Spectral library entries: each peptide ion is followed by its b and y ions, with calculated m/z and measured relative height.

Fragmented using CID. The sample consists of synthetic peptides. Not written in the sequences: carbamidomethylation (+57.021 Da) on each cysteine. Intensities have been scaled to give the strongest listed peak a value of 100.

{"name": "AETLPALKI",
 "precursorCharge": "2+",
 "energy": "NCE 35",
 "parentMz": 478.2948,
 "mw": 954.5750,
 "m_z": [201.087, 222.663, 260.197, 271.189, 302.135, 373.281, 378.255, 412.747, 415.219, 442.776, 444.318, 512.271, 541.371, 583.309, 654.455, 696.393, 755.503, 824.488, 884.545],
 "I": [32, 1, 37, 2, 20, 4, 5, 32, 39, 4, 2, 2, 100, 4, 18, 41, 90, 29, 1],
 "ann": ["b2", "y4²⁺", "y2", "y5²⁺", "b3", "y3", "y7²⁺", "b8²⁺", "b4", "y8²⁺", "y4", "b5", "y5", "b6", "y6", "b7", "y7", "b8", "y8"]}

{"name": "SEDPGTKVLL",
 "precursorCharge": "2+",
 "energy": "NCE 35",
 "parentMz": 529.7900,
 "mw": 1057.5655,
 "m_z": [217.082, 245.186, 332.109, 344.254, 358.167, 364.239, 407.701, 421.753, 429.162, 464.243, 472.349, 486.183, 486.274, 573.397, 587.231, 630.419, 715.326, 727.471, 814.394, 842.498, 927.478],
 "I": [20, 18, 52, 2, 1, 9, 3, 32, 4, 100, 8, 6, 6, 1, 9, 5, 5, 79, 35, 33, 58],
 "ann": ["b2", "y2", "b3", "y3", "b7²⁺", "y7²⁺", "b8²⁺", "y8²⁺", "b4", "b9²⁺", "y4", "b5", "y9²⁺", "y5", "b6", "y6", "b7", "y7", "b8", "y8", "b9"]}

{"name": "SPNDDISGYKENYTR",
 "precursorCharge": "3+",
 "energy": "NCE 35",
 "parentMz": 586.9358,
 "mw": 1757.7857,
 "m_z": [175.119, 185.092, 220.119, 276.167, 277.140, 299.135, 341.661, 405.709, 414.162, 439.230, 487.241, 515.751, 529.189, 539.246, 553.273, 559.267, 603.767, 615.809, 642.273, 660.789, 673.323, 682.315, 729.305, 730.836, 742.320, 786.326, 787.858, 792.844, 810.410, 836.384, 949.390, 973.474, 1030.495, 1077.485, 1117.527, 1206.527, 1230.611, 1345.638, 1460.665],
 "I": [1, 3, 1, 1, 1, 1, 1, 4, 3, 2, 1, 9, 4, 1, 6, 20, 1, 14, 2, 1, 14, 10, 1, 26, 1, 1, 100, 1, 3, 6, 1, 1, 1, 1, 1, 1, 1, 1, 1],
 "ann": ["y1", "b2", "y3²⁺", "y2", "y4²⁺", "b3", "y5²⁺", "y6²⁺", "b4", "y3", "y7²⁺", "y8²⁺", "b5", "b10²⁺", "y4", "y9²⁺", "b11²⁺", "y10²⁺", "b6", "b12²⁺", "y11²⁺", "y5", "b7", "y12²⁺", "b13²⁺", "b8", "y13²⁺", "b14²⁺", "y6", "y14²⁺", "b9", "y7", "y8", "b10", "y9", "b11", "y10", "y11", "y12"]}

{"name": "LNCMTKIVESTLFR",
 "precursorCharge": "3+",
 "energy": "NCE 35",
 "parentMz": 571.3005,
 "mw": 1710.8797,
 "m_z": [175.119, 218.139, 228.134, 312.179, 322.187, 376.701, 388.165, 426.235, 431.220, 435.271, 480.754, 482.777, 519.205, 536.319, 545.275, 546.824, 588.791, 597.348, 620.253, 623.351, 639.315, 662.868, 742.884, 748.348, 752.394, 769.391, 799.905, 851.462, 861.432, 960.501, 964.546, 1089.543, 1092.641, 1176.575, 1277.623],
 "I": [10, 2, 16, 8, 19, 6, 15, 15, 15, 34, 66, 12, 14, 38, 100, 34, 13, 15, 18, 54, 17, 43, 75, 17, 85, 28, 39, 14, 22, 8, 4, 3, 1, 1, 2],
 "ann": ["y1", "y3²⁺", "b2", "y5²⁺", "y2", "y6²⁺", "b3", "y7²⁺", "b7²⁺", "y3", "b8²⁺", "y8²⁺", "b4", "y4", "b9²⁺", "y9²⁺", "b10²⁺", "y10²⁺", "b5", "y5", "b11²⁺", "y11²⁺", "y12²⁺", "b6", "y6", "b13²⁺", "y13²⁺", "y7", "b7", "b8", "y8", "b9", "y9", "b10", "b11"]}

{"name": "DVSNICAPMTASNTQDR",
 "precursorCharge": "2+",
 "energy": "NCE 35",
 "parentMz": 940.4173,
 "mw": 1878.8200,
 "m_z": [290.146, 302.135, 416.178, 418.204, 512.230, 519.252, 529.262, 596.275, 633.295, 676.290, 689.292, 720.327, 732.832, 760.329, 789.854, 791.364, 833.370, 857.382, 882.904, 892.412, 988.423, 1023.452, 1089.470, 1120.505, 1160.507, 1191.542, 1247.539, 1351.573, 1361.582, 1462.630, 1464.657, 1578.700, 1590.689, 1665.732, 1705.716],
 "I": [1, 1, 4, 3, 5, 6, 21, 1, 7, 3, 9, 27, 4, 29, 6, 14, 24, 1, 2, 18, 6, 2, 6, 100, 10, 36, 2, 44, 2, 2, 5, 1, 1, 1, 1],
 "ann": ["y2", "b3", "b4", "y3", "y9²⁺", "y4", "b5", "y11²⁺", "y5", "y12²⁺", "b6", "y6", "y13²⁺", "b7", "y14²⁺", "y7", "y15²⁺", "b8", "y16²⁺", "y8", "b9", "y9", "b10", "y10", "b11", "y11", "b12", "y12", "b13", "b14", "y13", "y14", "b15", "y15", "b16"]}

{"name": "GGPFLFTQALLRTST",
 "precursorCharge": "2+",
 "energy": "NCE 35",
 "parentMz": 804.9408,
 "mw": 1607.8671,
 "m_z": [308.145, 359.171, 445.259, 464.246, 472.255, 569.317, 577.330, 619.324, 651.372, 690.414, 701.896, 720.372, 745.412, 747.919, 761.452, 776.430, 848.430, 889.510, 919.467, 990.558, 1032.551, 1137.626, 1145.635, 1250.710, 1301.736, 1397.779, 1402.784, 1489.816],
 "I": [5, 2, 1, 50, 11, 1, 29, 11, 81, 14, 100, 5, 69, 5, 10, 5, 5, 7, 10, 12, 26, 20, 52, 4, 49, 1, 8, 1],
 "ann": ["y3", "b4", "y8²⁺", "y4", "b5", "y10²⁺", "y5", "b6", "b12²⁺", "y6", "b13²⁺", "b7", "b14²⁺", "y13²⁺", "y7", "y14²⁺", "b8", "y8", "b9", "y9", "b10", "y10", "b11", "y11", "b12", "y12", "b13", "b14"]}

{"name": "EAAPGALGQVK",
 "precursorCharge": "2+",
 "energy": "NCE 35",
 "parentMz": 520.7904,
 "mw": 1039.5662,
 "m_z": [147.113, 201.087, 246.181, 272.124, 308.195, 336.706, 369.177, 374.240, 385.232, 420.751, 426.198, 431.261, 456.269, 497.235, 544.345, 610.320, 615.382, 667.341, 672.404, 769.457, 795.400, 840.494, 894.468, 911.531],
 "I": [1, 11, 3, 8, 1, 1, 1, 2, 100, 16, 1, 17, 19, 6, 16, 2, 2, 1, 4, 34, 6, 3, 5, 1],
 "ann": ["y1", "b2", "y2", "b3", "y6²⁺", "y7²⁺", "b4", "y3", "y8²⁺", "y9²⁺", "b5", "y4", "y10²⁺", "b6", "y5", "b7", "y6", "b8", "y7", "y8", "b9", "y9", "b10", "y10"]}

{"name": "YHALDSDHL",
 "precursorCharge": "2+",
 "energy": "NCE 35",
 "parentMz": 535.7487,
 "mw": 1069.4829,
 "m_z": [236.114, 243.129, 269.161, 301.130, 344.158, 350.169, 372.167, 384.188, 385.688, 401.672, 454.217, 470.201, 471.220, 485.251, 586.247, 600.278, 687.310, 699.331, 770.368, 802.337, 907.427, 939.396],
 "I": [1, 1, 6, 84, 1, 1, 21, 1, 1, 1, 38, 38, 13, 7, 10, 11, 1, 22, 100, 8, 1, 1],
 "ann": ["y4²⁺", "b4²⁺", "y2", "b2", "b6²⁺", "y6²⁺", "b3", "y3", "y7²⁺", "b7²⁺", "y8²⁺", "b8²⁺", "y4", "b4", "y5", "b5", "b6", "y6", "y7", "b7", "y8", "b8"]}

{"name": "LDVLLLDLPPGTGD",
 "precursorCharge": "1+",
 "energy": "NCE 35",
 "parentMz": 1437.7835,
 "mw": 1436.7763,
 "m_z": [441.271, 446.188, 543.241, 554.355, 656.325, 667.439, 771.352, 782.466, 884.436, 895.550, 992.603, 997.520, 1089.655, 1110.604, 1146.677, 1209.672, 1247.725, 1304.746, 1324.699],
 "I": [1, 3, 100, 2, 8, 3, 3, 10, 3, 17, 6, 3, 1, 1, 2, 1, 16, 6, 1],
 "ann": ["b4", "y5", "y6", "b5", "y7", "b6", "y8", "b7", "y9", "b8", "b9", "y10", "b10", "y11", "b11", "y12", "b12", "b13", "y13"]}